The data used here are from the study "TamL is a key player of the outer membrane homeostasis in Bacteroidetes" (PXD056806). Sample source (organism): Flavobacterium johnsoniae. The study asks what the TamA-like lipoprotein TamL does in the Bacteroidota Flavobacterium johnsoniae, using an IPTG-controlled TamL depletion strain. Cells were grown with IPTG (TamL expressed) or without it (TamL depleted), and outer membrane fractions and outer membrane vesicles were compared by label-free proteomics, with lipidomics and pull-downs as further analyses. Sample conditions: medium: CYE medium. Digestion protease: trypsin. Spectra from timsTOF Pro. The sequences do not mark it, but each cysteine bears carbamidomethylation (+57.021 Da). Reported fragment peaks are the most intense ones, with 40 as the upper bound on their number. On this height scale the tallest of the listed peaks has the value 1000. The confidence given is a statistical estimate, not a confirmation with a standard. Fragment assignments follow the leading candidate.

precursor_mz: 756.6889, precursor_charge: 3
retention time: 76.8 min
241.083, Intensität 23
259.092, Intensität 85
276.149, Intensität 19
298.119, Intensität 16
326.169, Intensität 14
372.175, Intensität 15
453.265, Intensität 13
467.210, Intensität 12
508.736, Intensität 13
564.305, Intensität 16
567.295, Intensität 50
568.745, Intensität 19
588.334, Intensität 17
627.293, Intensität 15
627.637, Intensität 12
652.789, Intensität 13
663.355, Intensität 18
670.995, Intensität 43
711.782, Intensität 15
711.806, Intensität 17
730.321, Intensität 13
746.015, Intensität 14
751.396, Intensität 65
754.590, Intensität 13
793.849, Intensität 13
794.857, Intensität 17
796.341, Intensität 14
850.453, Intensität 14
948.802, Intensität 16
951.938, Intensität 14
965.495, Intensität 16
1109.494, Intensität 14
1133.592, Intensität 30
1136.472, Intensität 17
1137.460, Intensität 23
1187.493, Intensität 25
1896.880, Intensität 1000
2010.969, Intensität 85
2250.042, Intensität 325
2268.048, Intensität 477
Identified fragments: -
First choice: none found
Observed mass: 2267.045 Da